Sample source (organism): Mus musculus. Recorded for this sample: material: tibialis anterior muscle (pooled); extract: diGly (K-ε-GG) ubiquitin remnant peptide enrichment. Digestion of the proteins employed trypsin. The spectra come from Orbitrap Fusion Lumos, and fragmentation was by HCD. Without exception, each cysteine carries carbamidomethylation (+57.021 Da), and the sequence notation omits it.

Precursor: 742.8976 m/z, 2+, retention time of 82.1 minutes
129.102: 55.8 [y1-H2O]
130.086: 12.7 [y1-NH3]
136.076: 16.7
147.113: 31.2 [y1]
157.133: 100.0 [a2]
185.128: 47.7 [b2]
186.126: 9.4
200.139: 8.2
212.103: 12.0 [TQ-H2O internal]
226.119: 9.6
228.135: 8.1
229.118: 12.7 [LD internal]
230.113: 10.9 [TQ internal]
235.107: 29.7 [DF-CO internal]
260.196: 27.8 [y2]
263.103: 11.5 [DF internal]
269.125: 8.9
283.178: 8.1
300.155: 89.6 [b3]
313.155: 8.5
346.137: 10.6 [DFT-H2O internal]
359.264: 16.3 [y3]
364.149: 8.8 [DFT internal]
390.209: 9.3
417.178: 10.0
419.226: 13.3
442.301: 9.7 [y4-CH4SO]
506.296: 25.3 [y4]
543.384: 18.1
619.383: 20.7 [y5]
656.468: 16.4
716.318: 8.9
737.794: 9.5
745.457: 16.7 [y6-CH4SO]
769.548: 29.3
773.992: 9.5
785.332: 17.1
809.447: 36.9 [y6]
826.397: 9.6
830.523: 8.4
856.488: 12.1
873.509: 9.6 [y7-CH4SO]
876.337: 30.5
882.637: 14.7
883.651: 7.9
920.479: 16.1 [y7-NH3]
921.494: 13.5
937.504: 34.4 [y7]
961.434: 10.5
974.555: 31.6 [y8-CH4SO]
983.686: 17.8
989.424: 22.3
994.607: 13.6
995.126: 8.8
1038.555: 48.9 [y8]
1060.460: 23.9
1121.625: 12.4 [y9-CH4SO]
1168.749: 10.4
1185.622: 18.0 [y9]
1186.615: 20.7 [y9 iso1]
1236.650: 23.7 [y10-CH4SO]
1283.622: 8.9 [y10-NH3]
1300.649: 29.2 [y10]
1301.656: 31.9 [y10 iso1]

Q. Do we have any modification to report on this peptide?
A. Yes, the peptide has oxidation to kynurenine on W7 and oxidation on M9.

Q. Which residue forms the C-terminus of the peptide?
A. Lysine [K].

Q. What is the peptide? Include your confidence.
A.
1. ALDFTQW(+3.99)LM(+15.99)VLK | 90%